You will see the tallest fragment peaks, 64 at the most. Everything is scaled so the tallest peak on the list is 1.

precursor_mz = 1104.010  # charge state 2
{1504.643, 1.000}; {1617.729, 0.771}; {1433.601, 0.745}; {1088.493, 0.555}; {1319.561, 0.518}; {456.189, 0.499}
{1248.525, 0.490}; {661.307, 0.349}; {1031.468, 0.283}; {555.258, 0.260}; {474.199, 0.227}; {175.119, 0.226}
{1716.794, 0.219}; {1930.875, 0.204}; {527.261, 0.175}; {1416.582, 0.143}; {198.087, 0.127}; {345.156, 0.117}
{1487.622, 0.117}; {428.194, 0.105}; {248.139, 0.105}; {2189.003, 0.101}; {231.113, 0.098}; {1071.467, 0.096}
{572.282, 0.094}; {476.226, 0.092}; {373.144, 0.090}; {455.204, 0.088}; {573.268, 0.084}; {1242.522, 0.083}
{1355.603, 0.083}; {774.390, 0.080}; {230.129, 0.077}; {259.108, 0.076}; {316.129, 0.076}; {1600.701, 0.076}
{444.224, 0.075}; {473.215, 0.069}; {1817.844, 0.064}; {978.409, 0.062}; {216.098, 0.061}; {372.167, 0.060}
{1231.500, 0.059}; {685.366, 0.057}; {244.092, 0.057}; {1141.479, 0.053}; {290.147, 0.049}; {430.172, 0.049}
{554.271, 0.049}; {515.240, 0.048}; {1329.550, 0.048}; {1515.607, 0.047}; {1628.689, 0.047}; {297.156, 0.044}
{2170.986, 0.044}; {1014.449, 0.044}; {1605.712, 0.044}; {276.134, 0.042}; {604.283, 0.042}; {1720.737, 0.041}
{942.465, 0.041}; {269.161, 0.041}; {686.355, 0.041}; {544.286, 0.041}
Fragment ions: y1 (175.119); int(GGT-18) (198.087); int(GGT) (216.098); a2 (248.139); b2-17 (259.108); b2 (276.134); y2 (290.147); b3-17 (316.129); b4-18 (372.167); int(GPC(+57.02)I) (428.194); int(QWD) (430.172); b5-18 (473.215); b5-17 (474.199); y3 (476.226); b6-18 (572.282); b6-17 (573.268); y4 (604.283); y5 (661.307); b7-18 (685.366); b7-17 (686.355); y6 (774.390); b10-17 (942.465); y8-17 (1014.449); y8 (1031.468); y9-17 (1071.467); y9 (1088.493); y10-17 (1231.500); y10 (1248.525); y11 (1319.561); y12 (1433.601); y13-17 (1487.622); y13 (1504.643); y14-17 (1600.701); y14 (1617.729); y15 (1716.794); y16 (1817.844)
Call: QFGGTVLANAC(+57.02)GPC(+57.02)IGQWDR (confidence 99%)
Mods: carbamidomethylation on C11 and carbamidomethylation on C14
Formula: C94H143N29O29S2
Cleavages seen: 16 of 19
Measured neutral mass: 2206.005 Da
Order not shown by the fragments: Q1-F2, P13-C14

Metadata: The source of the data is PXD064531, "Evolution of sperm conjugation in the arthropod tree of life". Sample details: organism: Cuerna striata; material: spermatostyles (pooled from several males); extract: SDS-PAGE gel slice, in-gel tryptic digest; fraction: gel slice 2. Cleaved with trypsin. Spectrometer: Orbitrap Fusion Lumos.